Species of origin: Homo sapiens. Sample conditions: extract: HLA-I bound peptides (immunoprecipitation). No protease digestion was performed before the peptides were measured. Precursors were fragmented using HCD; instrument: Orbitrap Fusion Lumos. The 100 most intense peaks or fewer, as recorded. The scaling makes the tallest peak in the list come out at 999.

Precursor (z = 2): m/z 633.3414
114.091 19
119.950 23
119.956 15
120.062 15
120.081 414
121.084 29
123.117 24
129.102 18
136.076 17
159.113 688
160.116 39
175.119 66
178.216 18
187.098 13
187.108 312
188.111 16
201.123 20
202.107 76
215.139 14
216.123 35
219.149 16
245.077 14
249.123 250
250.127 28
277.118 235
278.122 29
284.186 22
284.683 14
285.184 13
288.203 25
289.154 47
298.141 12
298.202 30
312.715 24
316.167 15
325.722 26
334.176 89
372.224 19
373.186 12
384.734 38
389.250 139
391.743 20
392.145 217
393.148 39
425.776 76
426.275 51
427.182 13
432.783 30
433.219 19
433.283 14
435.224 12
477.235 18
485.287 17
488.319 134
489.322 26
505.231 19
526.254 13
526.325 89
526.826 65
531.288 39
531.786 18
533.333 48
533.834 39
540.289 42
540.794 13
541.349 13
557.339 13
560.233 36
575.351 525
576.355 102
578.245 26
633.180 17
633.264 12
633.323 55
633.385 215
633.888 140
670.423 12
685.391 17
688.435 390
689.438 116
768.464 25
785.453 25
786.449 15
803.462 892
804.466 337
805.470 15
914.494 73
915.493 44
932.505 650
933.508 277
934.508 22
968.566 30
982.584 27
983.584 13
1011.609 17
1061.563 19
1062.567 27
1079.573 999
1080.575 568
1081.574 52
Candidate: SVFEDLSVTLR, probability 0.99
Theoretical neutral mass: 1264.6663 Da
Precursor error: +1.5 ppm
Intensity explained: 83%
From protein: Renin receptor (ATP6AP2, O75787)
Species: Homo sapiens
Marked peaks:
120.081  imm(F)
121.084  imm(F) 13C
159.113  a(2)+
160.116  a(2)+ 13C
175.119  y(1)+
187.108  b(2)+
188.111  b(2)+ 13C
201.123  internal LS
215.139  internal TL
245.077  internal ED
249.123  internal FE-CO
250.127  internal FE-CO 13C
277.118  internal FE
278.122  internal FE 13C
288.203  y(2)+
316.167  b(3)-H2O+
334.176  b(3)+
372.224  y(3)-NH3+
389.250  y(3)+
392.145  internal FED
393.148  internal FED 13C
488.319  y(4)+
489.322  y(4)+ 13C
505.231  internal FEDL
531.288  y(9)-H2O++
531.786  y(9)-H2O++ 13C
540.289  y(9)++
540.794  y(9)++ 13C
557.339  y(5)-H2O+
560.233  b(5)-H2O+
575.351  y(5)+
576.355  y(5)+ 13C
578.245  b(5)+
670.423  y(6)-H2O+
688.435  y(6)+
689.438  y(6)+ 13C
785.453  y(7)-H2O+
803.462  y(7)+
804.466  y(7)+ 13C
805.470  y(7)+ 13C2
914.494  y(8)-H2O+
915.493  y(8)-H2O+ 13C
932.505  y(8)+
933.508  y(8)+ 13C
934.508  y(8)+ 13C2
1061.563  y(9)-H2O+
1079.573  y(9)+
1080.575  y(9)+ 13C
1081.574  y(9)+ 13C2